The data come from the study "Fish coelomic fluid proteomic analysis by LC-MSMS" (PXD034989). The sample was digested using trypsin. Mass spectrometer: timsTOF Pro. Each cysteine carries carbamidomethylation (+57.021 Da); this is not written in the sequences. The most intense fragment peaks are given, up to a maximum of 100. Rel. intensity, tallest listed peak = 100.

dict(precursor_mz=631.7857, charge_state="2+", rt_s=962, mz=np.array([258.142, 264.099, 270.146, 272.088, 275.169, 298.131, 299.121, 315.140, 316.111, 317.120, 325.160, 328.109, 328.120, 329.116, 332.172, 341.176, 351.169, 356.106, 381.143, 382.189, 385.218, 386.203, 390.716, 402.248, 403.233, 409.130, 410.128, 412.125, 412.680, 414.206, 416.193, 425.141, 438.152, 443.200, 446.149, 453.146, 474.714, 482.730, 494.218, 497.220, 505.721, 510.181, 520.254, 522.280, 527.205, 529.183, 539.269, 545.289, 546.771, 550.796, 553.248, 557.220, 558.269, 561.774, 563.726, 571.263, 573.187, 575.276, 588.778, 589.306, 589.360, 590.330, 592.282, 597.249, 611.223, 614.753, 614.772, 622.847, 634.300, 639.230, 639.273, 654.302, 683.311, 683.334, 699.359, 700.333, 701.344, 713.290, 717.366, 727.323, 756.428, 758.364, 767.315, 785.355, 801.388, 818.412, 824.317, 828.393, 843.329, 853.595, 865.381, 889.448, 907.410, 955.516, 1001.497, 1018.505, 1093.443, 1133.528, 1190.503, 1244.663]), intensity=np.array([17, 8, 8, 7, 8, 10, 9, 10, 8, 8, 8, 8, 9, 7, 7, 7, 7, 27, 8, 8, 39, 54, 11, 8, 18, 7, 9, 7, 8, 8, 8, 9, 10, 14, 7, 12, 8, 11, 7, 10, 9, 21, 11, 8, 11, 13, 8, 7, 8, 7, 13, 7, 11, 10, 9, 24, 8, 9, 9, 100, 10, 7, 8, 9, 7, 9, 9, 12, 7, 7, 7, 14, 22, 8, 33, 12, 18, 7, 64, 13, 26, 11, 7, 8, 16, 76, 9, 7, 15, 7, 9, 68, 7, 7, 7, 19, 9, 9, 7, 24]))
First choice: EDEATQWQQK [very strong]
Modified residues: none | Theoretical neutral mass: 1261.5575 Da | Error: -0.5 ppm | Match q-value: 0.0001 | Neutral mass: 1261.557 Da | Stretches of unproven order: Q9-K10
Fragment matches: y4 (589.306) | y6 (818.412) | y7 (889.448) | y5 (717.366) | y3-NH3 (386.203) | y3-H2O (385.218) | b3-H2O (356.106) | QWQQ internal (571.263) | y8 (1018.505) | y3 (403.233) | y2-NH3 (258.142) | y6-NH3 (801.388) | b7-NH3 (843.329) | QWQ internal (443.200) | y5-NH3 (700.333) | y9-H2O++ (558.269) | y9 (1133.528) | y2 (275.169) | DEA internal (316.111) | TQW internal (416.193)